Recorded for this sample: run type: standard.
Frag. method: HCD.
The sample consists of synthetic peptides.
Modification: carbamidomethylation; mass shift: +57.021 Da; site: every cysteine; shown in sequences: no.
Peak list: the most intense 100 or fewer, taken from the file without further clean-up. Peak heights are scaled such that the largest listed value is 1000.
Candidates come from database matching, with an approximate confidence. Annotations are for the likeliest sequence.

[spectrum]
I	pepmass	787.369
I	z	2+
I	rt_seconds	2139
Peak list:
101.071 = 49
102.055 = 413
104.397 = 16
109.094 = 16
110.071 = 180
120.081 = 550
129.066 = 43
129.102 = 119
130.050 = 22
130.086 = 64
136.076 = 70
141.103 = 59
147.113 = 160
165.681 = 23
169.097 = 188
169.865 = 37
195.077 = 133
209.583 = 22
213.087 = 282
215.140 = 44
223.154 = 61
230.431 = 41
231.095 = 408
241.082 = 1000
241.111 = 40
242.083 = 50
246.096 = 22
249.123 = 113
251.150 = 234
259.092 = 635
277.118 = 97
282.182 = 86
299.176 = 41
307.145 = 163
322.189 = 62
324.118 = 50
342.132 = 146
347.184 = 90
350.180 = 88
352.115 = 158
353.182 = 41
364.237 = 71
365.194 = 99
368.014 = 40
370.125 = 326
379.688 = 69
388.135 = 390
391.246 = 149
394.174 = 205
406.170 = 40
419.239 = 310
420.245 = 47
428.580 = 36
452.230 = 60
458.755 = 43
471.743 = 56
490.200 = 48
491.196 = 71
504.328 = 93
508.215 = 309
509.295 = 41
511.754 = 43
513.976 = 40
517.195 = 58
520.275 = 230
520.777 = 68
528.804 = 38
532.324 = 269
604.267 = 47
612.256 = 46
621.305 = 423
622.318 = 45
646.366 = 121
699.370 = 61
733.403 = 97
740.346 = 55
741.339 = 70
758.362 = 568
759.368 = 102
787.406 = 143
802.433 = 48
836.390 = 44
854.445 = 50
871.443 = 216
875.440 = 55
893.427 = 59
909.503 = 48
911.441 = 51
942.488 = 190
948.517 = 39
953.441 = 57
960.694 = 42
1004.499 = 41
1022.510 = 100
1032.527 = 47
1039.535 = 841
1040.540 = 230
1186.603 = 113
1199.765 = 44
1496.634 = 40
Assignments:
147.11	y_1 +K
307.15	y_2 +C
394.17	y_3 +S
508.22	y_4 +N
621.31	y_5 +L
758.36	y_6 +H
379.69	y_6²⁺
871.44	y_7 +L
942.49	y_8 +A
471.74	y_8²⁺
1039.54	y_9 +P
520.28	y_9²⁺
1186.60	y_10 +F
259.09	b_2 +EE
388.14	b_3 +E
953.44	b_8
129.10	y_1-H2O
130.09	y_1-NH3
490.20	y_4-H2O
491.20	y_4-NH3
604.27	y_5-NH3
740.35	y_6-H2O
741.34	y_6-NH3
1022.51	y_9-NH3
511.75	y_9-NH3²⁺
241.08	b_2-H2O
370.13	b_3-H2O
517.20	b_4-H2O
102.06	a_1
231.10	a_2
141.10	int. PA-CO
169.10	int. PA
223.15	int. LH-CO
249.12	int. EF-CO
251.15	int. LH
277.12	int. EF
282.18	int. PAL
322.19	int. ALH
364.24	int. LHL
365.19	int. HLN
419.24	int. PALH
532.32	int. PALHL
646.37	int. PALHLN
110.07	H immonium
120.08	F immonium
242.08	b_2-H2O M+1
420.25	int. PALH M+1
520.78	y_9²⁺ M+1
759.37	y_6 M+1
1040.54	y_9 M+1
Match: EEEFPALHLNSCK - 99%
PTMs: only the fixed ones | Chemical formula: C68H104N18O23S | Matched intensity: 77% | Observed mass: 1572.723 Da | Residues whose order the peaks leave open: none